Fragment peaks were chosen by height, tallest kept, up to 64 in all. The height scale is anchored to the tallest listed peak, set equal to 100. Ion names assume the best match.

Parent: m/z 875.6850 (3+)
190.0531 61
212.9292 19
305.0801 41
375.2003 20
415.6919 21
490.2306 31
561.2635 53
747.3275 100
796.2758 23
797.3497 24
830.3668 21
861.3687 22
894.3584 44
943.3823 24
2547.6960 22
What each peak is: y3 at 375.20 | y4 at 490.23 | y5 at 561.26 | y7 at 747.33 | y8 at 894.36 | b1 at 190.05 | b2 at 305.08 | b6 at 797.35 | y8-CH4SO at 830.37
Leading candidate: (+42.01)-M(+15.99)DIEIHAGEGGGDDFEM(+15.99)GEADAER
ID confidence: 90%
Chemical formula: C105H157N29O46S2
Error: +2.0 ppm
Bond coverage: 8 of 23
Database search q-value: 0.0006
Protein match: RNA-binding protein 8A (BV898_08083, A0A1W0WRF3)
Position in protein: 1-24
Taxon: Hypsibius exemplaris
Neutral mass: 2624.033 Da

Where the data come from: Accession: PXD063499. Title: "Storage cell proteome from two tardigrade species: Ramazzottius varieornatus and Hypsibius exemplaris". Organisms in this study: Ramazzottius varieornatus and Hypsibius exemplaris. Two tardigrade species with different desiccation tolerance were compared by proteomics of their isolated storage cells, aiming to identify protein differences that could explain the tolerance disparity. Storage cells were isolated from starved adult animals of each species. Recorded for this sample: material: storage cells; treatment: starved 48 h. Protease: trypsin. Instrument and fragmentation method: Orbitrap Exploris 480, HCD.